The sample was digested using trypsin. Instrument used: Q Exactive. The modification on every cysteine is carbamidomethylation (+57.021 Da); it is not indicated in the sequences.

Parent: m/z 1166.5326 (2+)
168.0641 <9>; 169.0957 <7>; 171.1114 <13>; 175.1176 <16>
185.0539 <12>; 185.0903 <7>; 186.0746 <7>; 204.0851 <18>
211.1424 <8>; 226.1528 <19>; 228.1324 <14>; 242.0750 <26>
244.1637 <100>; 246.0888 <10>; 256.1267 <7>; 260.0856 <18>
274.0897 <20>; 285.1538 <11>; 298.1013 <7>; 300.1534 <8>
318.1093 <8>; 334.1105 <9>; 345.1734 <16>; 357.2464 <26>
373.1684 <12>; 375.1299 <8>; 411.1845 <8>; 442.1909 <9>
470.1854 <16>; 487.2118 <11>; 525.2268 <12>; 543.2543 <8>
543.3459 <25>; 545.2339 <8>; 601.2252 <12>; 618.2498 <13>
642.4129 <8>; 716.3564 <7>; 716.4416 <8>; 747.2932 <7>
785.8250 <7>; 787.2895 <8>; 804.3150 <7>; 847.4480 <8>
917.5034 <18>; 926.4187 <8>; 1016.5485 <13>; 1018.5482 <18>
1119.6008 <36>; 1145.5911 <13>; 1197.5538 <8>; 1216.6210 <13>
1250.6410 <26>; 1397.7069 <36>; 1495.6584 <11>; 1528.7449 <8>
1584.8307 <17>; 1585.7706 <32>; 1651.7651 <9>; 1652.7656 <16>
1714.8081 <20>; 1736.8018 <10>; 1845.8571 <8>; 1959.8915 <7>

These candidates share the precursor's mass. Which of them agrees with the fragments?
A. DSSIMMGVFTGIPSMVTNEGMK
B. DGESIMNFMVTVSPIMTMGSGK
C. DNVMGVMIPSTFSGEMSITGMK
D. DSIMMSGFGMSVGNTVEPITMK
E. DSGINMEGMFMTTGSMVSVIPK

Answer E: DSGINMEGMFMTTGSMVSVIPK.

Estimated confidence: high
Labelled peaks: y2 = 244.1637, y13 = 1397.7069, y11 = 1119.6008, y15 = 1585.7706, y3 = 357.2464, y12 = 1250.6410, b3-H2O = 242.0750, y5 = 543.3459, y16 = 1714.8081, y2-H2O = 226.1528, y9 = 917.5034, y10 = 1018.5482, b3 = 260.0856, a4 = 345.1734, b5-NH3 = 470.1854, IN internal = 228.1324, GI internal = 171.1114, b6 = 618.2498, b6-NH3 = 601.2252, b4 = 373.1684, b2-H2O = 185.0539, GIN internal = 285.1538, b5 = 487.2118, NM internal = 246.0888, b8-NH3 = 787.2895, y6 = 642.4129, y14 = 1528.7449, y17 = 1845.8571, NME internal = 375.1299, MEG internal = 318.1093, IP internal = 211.1424, b8 = 804.3150, b7 = 747.2932, y18 = 1959.8915